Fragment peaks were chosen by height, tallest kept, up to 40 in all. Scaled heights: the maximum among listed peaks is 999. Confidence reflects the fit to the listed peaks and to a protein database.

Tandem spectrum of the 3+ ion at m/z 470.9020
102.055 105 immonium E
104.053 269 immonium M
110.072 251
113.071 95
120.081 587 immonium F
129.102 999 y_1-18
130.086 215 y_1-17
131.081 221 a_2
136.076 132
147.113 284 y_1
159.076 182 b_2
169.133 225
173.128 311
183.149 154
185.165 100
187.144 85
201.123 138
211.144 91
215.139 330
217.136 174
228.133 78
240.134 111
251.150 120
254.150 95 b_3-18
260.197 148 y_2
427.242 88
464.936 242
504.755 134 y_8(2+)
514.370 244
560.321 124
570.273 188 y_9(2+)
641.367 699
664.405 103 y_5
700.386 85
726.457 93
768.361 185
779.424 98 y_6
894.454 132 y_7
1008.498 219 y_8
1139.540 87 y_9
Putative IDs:
- ASLMNDDFEKIK (confident, 99%)
Modified residues: none
Error: -1.3 ppm
Backbone bonds with an ion: 8 of 11
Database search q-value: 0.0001
Protein: Protein kinase C and casein kinase substrate in neurons protein 2 (PACSIN2, Q9UNF0)
Protein positions: 102-113
Organism: Homo sapiens
Observed mass: 1409.684 Da

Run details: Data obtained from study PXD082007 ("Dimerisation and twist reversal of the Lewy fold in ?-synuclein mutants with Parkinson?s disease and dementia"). Organism(s): Homo sapiens. Experimental condition: material: brain; extract: sarkosyl-insoluble fraction; method: label-free LC-MS/MS, Q Exactive Plus. Digestion: trypsin. Ion dissociation was performed by HCD.